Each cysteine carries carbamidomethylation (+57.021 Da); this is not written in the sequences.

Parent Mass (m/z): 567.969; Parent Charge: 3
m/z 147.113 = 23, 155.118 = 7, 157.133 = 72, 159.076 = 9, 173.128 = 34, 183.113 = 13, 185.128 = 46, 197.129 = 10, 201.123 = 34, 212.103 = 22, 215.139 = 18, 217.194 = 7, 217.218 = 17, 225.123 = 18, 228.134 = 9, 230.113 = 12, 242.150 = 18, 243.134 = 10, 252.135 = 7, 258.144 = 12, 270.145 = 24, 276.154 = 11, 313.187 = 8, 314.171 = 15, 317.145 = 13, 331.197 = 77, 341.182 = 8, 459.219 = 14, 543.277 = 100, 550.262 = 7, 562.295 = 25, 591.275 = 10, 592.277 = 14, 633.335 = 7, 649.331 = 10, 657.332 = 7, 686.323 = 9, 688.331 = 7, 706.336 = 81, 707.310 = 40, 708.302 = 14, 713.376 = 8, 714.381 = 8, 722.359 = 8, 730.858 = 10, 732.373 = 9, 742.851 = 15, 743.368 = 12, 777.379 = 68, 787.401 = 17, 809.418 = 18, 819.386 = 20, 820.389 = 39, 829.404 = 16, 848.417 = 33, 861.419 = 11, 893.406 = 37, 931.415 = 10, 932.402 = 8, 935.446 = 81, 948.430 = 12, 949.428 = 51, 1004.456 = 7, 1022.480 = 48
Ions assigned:
ion	m/z
y(1)	147.11
y(2)-H2O	258.14
y(2)	276.15
b(9)^2	543.28
p-NH3^3	562.30
b(11)^2	657.33
b(6)	713.38
y(12)^2	730.86
y(6)	732.37
y(13)^2	787.40
y(7)	861.42
Sequence: KIEQVDKEDEVIEK (prob. 0.99)
Mods: none
Formula: C73H124N18O28
Calculated mass: 1700.8832 Da
Bond coverage: 9 of 13
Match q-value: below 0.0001
From protein: Nucleolar protein 58 (NOP58, A0AAA9S0J8)
Protein's organism: Bos taurus
Looks chimeric with: LSSAAYPDPSK/2 at m/z 568.29, with b(2) 201.12, y(3) 331.20, y(6) 706.34, y(7) 777.38, y(8) 848.42, y(9) 935.45, y(10) 1022.48

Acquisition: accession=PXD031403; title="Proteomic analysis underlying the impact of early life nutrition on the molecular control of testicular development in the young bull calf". Sample: Bos taurus. The sample: material: testes parenchyma. Proteolysis: trypsin. Peptides were fragmented with HCD and the spectra were recorded on Q Exactive.